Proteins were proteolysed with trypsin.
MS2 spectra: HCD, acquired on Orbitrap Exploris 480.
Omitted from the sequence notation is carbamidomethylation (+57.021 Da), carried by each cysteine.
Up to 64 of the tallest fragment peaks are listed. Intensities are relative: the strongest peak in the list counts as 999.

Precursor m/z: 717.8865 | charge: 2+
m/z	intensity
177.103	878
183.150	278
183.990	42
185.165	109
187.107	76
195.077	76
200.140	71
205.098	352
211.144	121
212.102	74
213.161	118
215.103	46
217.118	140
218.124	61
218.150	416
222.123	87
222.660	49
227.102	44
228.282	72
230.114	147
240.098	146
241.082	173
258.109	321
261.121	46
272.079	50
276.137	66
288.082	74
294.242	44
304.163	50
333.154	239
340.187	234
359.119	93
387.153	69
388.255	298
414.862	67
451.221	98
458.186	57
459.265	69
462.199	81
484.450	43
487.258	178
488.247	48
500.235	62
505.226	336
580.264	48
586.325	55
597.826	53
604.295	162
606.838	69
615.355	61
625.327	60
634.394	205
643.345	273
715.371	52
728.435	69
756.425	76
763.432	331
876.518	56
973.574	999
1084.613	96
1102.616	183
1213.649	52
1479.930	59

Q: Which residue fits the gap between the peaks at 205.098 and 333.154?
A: Gap 128.056: glutamine (Q), residue mass 128.059.

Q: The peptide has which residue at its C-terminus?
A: K (lysine).

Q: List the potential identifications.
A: GFQEPIEFVGIAK
Reliability: confident, 99%

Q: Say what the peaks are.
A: 218.150 y2, 388.255 y4, 634.394 y6, 763.432 y7, 876.518 y8, 973.574 y9, 1102.616 y10, 205.098 b2, 333.154 b3, 462.199 b4, 200.140 y2-H2O, 1084.613 y10-H2O, 1213.649 y11-NH3, 606.838 y11-H2O++, 177.103 a2, 183.150 internal PI-CO, 211.144 internal PI, 227.102 internal EP, 230.114 internal QE-CO, 240.098 internal QE-H2O, 258.109 internal QE, 340.187 internal EPI, 487.258 internal PIEF, 586.325 internal PIEFV, 643.345 internal PIEFVG